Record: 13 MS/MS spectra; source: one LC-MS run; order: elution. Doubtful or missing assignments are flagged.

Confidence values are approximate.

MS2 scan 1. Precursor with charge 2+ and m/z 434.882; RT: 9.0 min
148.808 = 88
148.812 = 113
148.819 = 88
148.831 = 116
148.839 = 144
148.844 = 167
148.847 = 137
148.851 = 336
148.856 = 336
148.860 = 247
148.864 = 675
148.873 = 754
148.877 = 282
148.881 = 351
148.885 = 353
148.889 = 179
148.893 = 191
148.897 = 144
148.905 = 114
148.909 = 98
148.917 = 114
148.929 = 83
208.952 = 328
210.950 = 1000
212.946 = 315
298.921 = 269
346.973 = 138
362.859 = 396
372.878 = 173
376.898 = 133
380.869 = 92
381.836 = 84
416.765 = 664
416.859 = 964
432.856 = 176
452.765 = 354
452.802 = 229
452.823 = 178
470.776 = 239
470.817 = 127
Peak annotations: none made
Suggested sequence: no confident match

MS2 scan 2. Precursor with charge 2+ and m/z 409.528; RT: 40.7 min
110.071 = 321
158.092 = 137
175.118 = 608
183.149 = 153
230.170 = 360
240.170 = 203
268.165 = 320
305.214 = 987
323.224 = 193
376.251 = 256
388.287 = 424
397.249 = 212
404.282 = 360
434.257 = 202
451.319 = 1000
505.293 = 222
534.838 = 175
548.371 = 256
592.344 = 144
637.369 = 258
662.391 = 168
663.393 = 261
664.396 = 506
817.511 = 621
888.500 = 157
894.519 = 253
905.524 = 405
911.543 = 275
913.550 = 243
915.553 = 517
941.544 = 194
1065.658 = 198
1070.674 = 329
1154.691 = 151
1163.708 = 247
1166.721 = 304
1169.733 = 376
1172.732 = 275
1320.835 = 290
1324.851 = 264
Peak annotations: none made
Suggested sequence: unidentified

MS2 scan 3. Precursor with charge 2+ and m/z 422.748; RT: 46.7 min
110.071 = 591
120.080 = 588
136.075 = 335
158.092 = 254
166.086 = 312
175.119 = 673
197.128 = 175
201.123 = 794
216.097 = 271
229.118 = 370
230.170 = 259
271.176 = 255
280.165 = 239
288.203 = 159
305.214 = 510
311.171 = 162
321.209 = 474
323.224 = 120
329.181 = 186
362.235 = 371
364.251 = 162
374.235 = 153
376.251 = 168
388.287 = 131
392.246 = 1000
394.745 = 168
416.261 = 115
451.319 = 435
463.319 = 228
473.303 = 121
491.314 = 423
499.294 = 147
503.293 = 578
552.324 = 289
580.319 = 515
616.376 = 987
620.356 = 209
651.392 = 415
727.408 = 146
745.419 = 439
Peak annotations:
* 175.119 = y_1
* 288.203 = y_2
* 616.376 = y_6
* 229.118 = b_2
* 158.092 = y_1-NH3
* 271.176 = y_2-NH3
* 201.123 = a_2
* 329.181 = internal VASA
Suggested sequence: [Acetyl]-SVASAVLR, toss-up

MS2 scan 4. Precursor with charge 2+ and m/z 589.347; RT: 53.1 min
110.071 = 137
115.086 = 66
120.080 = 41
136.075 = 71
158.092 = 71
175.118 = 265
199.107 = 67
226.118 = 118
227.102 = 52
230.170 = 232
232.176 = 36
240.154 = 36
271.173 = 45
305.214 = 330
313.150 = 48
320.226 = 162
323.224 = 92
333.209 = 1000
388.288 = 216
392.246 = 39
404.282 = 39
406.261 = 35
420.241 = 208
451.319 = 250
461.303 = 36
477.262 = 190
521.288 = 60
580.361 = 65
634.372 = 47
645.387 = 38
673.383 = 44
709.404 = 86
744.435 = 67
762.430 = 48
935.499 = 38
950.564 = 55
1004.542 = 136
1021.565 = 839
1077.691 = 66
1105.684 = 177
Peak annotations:
* 175.118 = y_1
* 744.435 = y_6
* 521.288 = b_2
* 634.372 = b_3
* 762.430 = b_4
* 158.092 = y_1-NH3
* 271.173 = y_2-NH3
* 406.261 = a_1
* 305.214 = cleaved tag
Suggested sequence: [TMTpro]-ESLQQLR, toss-up; [TMTpro]-ESIQAVAR, long shot
Different peptides fit this precursor.

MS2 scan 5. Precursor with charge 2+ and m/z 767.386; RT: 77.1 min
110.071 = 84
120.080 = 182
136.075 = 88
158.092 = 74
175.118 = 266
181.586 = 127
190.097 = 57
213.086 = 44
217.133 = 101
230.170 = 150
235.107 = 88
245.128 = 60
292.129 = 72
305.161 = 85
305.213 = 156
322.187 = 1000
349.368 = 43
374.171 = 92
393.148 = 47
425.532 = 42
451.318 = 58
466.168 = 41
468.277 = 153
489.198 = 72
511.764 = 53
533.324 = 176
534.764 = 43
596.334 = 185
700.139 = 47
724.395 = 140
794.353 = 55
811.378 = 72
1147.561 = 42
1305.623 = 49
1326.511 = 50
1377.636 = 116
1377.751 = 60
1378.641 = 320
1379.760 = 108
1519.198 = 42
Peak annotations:
* 175.118 = y_1
* 322.187 = y_2
* 468.277 = b_1
* 596.334 = b_2
* 724.395 = b_3
* 158.092 = y_1-NH3
* 305.161 = y_2-NH3
* 217.133 = internal PF-CO
* 245.128 = internal PF
* 374.171 = internal PFE
* 489.198 = internal PFED
* 120.080 = imm(F)
* 136.075 = imm(Y)
* 305.213 = cleaved tag
Suggested sequence: [TMTpro]-YQQPFEDFR, toss-up

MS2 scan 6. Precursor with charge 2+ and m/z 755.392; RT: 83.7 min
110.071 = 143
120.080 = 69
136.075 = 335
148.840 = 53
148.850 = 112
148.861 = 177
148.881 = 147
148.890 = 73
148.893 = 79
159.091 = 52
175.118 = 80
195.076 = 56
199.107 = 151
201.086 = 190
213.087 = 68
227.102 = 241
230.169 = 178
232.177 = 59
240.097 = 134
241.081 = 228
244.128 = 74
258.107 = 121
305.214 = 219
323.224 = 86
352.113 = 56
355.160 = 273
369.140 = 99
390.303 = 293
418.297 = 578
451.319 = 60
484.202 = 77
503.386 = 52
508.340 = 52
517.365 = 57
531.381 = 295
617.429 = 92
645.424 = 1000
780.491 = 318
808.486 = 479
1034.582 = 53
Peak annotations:
* 418.297 = b_1
* 531.381 = b_2
* 645.424 = b_3
* 808.486 = b_4
* 1034.582 = b_6
* 201.086 = y_2-H2O
* 390.303 = a_1
* 503.386 = a_2
* 617.429 = a_3
* 780.491 = a_4
* 199.107 = internal PE-CO
* 227.102 = internal PE
* 240.097 = internal EQ-H2O
* 258.107 = internal EQ
* 355.160 = internal PEQ
* 484.202 = internal PEQE
* 136.075 = imm(Y)
* 305.214 = cleaved tag
Suggested sequence: [TMTpro]-ILNYPEQEEA, toss-up

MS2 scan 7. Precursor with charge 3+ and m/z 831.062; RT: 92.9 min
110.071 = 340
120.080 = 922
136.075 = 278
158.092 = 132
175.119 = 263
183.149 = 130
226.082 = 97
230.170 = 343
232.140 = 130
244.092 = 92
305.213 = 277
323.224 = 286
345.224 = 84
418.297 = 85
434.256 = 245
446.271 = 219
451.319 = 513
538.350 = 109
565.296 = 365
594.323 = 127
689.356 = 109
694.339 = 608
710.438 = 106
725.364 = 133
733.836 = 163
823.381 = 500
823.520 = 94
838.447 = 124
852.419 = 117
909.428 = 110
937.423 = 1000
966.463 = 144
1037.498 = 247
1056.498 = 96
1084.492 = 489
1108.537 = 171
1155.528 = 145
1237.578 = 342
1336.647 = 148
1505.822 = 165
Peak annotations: none made
Suggested sequence: no peptide assigned

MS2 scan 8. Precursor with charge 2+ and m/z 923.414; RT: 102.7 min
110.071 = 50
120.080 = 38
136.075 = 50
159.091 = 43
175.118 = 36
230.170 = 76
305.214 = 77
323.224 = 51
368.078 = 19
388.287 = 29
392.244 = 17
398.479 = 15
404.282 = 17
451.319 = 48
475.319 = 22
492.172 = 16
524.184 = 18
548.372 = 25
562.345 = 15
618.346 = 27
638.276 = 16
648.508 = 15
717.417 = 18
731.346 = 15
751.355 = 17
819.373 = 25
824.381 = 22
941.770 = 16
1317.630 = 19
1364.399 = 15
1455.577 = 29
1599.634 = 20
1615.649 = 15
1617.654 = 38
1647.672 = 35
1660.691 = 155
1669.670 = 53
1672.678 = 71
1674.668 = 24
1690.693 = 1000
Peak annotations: none made
Suggested sequence: unknown

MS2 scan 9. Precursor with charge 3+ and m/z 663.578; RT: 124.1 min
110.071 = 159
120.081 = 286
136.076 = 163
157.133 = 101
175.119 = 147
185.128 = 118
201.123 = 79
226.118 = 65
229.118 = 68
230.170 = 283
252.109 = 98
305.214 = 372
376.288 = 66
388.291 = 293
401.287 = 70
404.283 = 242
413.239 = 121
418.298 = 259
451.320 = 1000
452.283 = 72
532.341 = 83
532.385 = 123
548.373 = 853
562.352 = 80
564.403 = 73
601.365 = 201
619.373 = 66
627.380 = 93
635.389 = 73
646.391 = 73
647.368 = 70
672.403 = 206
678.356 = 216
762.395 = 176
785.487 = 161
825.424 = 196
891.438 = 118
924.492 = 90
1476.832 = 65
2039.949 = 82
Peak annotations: none made
Suggested sequence: unknown

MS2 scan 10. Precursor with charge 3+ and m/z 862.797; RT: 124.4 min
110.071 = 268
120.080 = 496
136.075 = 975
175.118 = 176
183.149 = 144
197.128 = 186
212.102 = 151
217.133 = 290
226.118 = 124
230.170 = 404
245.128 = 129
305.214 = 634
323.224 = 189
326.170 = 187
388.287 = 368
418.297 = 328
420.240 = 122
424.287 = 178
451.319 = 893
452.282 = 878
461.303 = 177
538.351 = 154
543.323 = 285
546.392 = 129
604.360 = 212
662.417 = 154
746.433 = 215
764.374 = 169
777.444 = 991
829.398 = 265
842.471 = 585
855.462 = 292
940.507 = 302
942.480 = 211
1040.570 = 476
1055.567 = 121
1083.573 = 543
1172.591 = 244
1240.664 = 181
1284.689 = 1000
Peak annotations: none made
Suggested sequence: unknown

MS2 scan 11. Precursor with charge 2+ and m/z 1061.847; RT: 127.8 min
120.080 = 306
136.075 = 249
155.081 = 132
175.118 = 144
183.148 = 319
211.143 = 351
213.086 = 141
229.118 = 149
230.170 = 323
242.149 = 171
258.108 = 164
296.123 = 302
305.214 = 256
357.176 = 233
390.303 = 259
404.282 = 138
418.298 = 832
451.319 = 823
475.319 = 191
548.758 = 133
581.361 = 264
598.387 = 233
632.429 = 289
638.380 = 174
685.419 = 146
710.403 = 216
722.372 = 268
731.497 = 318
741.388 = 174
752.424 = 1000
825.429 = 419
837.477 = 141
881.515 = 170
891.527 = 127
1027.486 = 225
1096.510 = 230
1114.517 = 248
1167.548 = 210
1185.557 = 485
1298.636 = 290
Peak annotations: none made
Suggested sequence: unassigned

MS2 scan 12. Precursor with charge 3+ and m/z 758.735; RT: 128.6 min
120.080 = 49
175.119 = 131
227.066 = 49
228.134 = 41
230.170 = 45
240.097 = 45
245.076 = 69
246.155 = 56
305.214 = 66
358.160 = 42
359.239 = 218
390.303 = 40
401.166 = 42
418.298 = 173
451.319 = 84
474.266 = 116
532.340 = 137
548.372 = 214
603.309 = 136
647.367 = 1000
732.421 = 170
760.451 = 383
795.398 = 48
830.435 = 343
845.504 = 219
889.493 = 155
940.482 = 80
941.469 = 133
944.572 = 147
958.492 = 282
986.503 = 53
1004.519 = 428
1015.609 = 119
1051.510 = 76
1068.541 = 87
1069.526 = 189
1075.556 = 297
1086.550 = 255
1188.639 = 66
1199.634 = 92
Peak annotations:
* 451.319 = y_1
* 1086.550 = y_7
* 1199.634 = y_8
* 418.298 = b_1
* 732.421 = b_4
* 1075.556 = b_8
* 1188.639 = b_9
* 1068.541 = y_7-H2O
* 1069.526 = y_7-NH3
* 390.303 = a_1
* 305.214 = cleaved tag
Suggested sequence: [TMTpro]-LQDATGGQLGTSM[Oxidation]ENK[TMTpro], likely

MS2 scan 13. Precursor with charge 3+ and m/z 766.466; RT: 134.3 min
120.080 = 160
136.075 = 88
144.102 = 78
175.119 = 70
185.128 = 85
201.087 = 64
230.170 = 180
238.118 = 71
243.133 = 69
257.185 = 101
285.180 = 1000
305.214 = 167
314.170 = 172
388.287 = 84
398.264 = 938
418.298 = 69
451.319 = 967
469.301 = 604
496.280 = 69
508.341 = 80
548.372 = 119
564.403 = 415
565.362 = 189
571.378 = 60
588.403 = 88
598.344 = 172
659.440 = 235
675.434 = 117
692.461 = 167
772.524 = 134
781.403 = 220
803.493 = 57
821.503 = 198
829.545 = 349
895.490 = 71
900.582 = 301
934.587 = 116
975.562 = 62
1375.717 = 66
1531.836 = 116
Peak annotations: none made
Suggested sequence: unassigned

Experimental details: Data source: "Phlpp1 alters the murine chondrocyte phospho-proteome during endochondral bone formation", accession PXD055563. The sample was sourced from Mus musculus. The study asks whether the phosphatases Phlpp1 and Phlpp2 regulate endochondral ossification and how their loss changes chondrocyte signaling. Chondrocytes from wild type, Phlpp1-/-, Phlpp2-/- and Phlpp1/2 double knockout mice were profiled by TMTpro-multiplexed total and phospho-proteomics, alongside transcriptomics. The sample: material: chondrocytes; extract: total protein (unenriched); fraction: 10. Proteins were digested with trypsin. The instrument used was Orbitrap Fusion Lumos.